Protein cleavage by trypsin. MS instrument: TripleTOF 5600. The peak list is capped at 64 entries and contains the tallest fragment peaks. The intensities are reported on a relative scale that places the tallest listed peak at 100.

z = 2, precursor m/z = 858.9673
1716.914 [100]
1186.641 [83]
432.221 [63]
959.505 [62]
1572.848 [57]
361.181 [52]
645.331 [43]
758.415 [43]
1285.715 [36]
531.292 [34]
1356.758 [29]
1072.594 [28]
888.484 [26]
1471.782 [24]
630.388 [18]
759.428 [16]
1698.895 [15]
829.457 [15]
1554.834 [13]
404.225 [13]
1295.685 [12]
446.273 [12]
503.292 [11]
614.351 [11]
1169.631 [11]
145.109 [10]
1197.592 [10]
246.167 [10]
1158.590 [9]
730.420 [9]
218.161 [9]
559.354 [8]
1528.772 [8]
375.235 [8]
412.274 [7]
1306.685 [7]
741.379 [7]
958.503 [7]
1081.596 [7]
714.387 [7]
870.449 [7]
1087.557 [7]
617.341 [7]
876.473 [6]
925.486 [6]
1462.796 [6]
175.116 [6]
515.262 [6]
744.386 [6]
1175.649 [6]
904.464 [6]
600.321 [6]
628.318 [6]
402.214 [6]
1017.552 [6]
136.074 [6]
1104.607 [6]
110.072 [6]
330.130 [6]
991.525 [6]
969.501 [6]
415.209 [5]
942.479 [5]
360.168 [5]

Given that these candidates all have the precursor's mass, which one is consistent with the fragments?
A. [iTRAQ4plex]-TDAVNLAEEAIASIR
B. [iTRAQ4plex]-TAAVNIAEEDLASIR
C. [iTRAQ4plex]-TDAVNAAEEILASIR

Best fit: A
For the b and y ions, the match counts are 22 for A, 7 for B and 14 for C.

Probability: 99%
Matched peaks: 175.116 [y1 +R], 375.235 [y3 +SI], 446.273 [y4 +A], 559.354 [y5 +I], 630.388 [y6 +A], 759.428 [y7 +E], 888.484 [y8 +E], 959.505 [y9 +A], 1072.594 [y10 +L], 1186.641 [y11 +N], 1285.715 [y12 +V], 1356.758 [y13 +A], 1471.782 [y14 +D], 361.181 [b2 +[iTRAQ4plex]-TD], 432.221 [b3 +A], 531.292 [b4 +V], 645.331 [b5 +N], 758.415 [b6 +L], 829.457 [b7 +A], 958.503 [b8 +E], 1087.557 [b9 +E], 1158.590 [b10 +A], 942.479 [y9-NH3], 1169.631 [y11-NH3], 628.318 [b5-NH3], 741.379 [b6-NH3], 218.161 [a1], 404.225 [a3], 503.292 [a4], 617.341 [a5], 730.420 [a6], 1716.914 [precursor], 330.130 [internal-AEE], 145.109 [whole tag]